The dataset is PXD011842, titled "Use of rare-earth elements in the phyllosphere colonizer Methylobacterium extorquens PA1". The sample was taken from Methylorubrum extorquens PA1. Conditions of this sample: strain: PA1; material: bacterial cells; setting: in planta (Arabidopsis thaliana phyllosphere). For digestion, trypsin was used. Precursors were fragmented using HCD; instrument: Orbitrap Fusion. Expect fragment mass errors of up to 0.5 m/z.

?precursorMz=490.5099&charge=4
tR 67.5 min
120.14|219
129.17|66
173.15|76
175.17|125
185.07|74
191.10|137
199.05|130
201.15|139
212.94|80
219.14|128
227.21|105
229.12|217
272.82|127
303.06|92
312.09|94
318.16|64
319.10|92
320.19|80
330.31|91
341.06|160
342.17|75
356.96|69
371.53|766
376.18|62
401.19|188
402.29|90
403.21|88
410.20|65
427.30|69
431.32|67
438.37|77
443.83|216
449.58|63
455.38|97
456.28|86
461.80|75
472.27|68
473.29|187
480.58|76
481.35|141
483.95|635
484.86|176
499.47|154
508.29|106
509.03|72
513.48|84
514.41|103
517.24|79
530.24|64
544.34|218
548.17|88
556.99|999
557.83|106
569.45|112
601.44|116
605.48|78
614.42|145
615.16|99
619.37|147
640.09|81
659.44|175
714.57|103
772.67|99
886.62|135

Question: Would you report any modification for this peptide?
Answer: No.

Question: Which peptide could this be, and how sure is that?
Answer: AFVETALDPENLDAAVKR, probability 99%

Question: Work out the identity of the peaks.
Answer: 175.17 -> y_1, 402.29 -> y_3, 544.34 -> y_5, 272.82 -> y_5++, 659.44 -> y_6, 330.31 -> y_6++, 886.62 -> y_8, 443.83 -> y_8++, 508.29 -> y_9++, 556.99 -> y_10++, 371.53 -> y_10+++, 614.42 -> y_11++, 219.14 -> b_2, 318.16 -> b_3, 619.37 -> b_6, 455.38 -> y_4-H2O, 605.48 -> y_11-H2O++, 201.15 -> b_2-H2O, 530.24 -> b_5-H2O, 191.10 -> a_2, 120.14 -> immonium F

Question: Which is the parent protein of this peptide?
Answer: DUF883 family protein (KEC54_08950, A0AAX3WJ93), residues 216 to 233 (not unique: other genes encoding it, 2).

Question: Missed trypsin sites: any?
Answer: 1 skipped, after K17.